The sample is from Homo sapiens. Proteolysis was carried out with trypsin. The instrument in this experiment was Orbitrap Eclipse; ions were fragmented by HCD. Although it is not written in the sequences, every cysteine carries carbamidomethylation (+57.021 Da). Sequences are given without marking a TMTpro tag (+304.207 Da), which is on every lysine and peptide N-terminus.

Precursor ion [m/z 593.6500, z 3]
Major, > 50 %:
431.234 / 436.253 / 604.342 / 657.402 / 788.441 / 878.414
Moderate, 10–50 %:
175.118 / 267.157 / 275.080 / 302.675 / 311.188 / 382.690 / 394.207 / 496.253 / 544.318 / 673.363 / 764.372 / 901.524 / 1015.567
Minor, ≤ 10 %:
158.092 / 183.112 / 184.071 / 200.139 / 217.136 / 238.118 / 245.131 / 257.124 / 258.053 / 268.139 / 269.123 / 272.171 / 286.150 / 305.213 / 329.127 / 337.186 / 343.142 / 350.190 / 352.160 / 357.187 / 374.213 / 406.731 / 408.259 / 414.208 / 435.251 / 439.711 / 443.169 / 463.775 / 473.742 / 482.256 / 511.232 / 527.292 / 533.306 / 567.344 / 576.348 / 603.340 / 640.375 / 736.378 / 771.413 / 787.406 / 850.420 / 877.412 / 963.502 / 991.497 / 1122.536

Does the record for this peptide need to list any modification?
Nope.

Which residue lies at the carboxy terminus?
Residue: arginine (R).

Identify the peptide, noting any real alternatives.
MPACNIMLLGAQR
Estimated probability: 99%
Competing matches: none found

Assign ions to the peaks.
436.253  b1
788.441  y7
604.342  b3
878.414  b5
657.402  y6
431.234  y4
544.318  y5
764.372  b4
275.080  internal CN
175.118  y1
901.524  y8
1015.567  y9
217.136  internal IM-CO
443.169  internal PACN
286.150  y2-NH3
408.259  a1
991.497  b6
576.348  a3
414.208  y4-NH3
850.420  a5
374.213  y3
527.292  y5-NH3
245.131  internal IM
736.378  a4
305.213  cleaved tag
1122.536  b7
771.413  y7-NH3
329.127  internal PAC
640.375  y6-NH3
357.187  y3-NH3
158.092  y1-NH3
533.306  b2
963.502  a6
257.124  internal GAQ

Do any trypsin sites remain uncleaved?
No.

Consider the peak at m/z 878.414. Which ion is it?
Ion b5 is the peak at m/z 878.414: the first 5 residues (MPACN), charge 1+.

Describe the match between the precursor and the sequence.
Using the theoretical m/z of 593.6515, one obtains an error of -2.5 ppm.